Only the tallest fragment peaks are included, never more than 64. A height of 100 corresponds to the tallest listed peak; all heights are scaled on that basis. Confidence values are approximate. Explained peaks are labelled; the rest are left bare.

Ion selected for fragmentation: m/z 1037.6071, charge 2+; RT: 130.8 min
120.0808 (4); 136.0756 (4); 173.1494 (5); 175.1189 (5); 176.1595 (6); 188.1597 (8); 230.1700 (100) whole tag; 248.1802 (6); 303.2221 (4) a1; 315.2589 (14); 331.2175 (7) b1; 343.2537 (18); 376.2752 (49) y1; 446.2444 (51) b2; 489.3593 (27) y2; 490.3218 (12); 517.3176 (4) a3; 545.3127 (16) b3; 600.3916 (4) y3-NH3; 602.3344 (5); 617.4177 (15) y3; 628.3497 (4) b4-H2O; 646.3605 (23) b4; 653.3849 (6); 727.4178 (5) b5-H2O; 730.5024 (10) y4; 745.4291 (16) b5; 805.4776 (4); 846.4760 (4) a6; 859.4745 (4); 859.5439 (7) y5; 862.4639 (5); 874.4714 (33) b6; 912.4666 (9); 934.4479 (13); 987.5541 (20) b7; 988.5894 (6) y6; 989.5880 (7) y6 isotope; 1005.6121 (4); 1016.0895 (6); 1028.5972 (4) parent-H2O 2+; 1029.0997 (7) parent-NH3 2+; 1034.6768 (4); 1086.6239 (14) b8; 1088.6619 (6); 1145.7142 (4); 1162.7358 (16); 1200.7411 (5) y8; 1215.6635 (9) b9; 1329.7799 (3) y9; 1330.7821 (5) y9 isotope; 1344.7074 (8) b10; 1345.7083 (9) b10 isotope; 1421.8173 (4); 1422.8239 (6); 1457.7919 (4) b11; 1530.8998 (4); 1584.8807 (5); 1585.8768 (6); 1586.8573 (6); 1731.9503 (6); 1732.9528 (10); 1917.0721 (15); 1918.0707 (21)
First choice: [+229.1629]-TDVTVELVEELQLK[+229.1629], confident
PTMs: a TMT 6/10/11-plex tag on the N-terminus and a TMT 6/10/11-plex tag on K14; Formula: C87[13C]8H162N18[15N]2O30; Monoisotopic mass: 2073.1975 Da; Bonds covered: 13 of 13; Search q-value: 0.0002; Species: Drosophila melanogaster; Precursor neutral mass: 2073.200 Da; Residues the ladder does not order: none

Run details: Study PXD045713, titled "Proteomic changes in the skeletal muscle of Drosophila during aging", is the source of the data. The sample under study is from Drosophila melanogaster. Recorded for this sample: run type: fraction series; strain: w1118; material: thorax (skeletal muscle), male; mixed conditions: age 1 week and 8 weeks; fraction: 14. The proteins underwent trypsin digestion. Peptides were fragmented with HCD and the spectra were recorded on Orbitrap Fusion.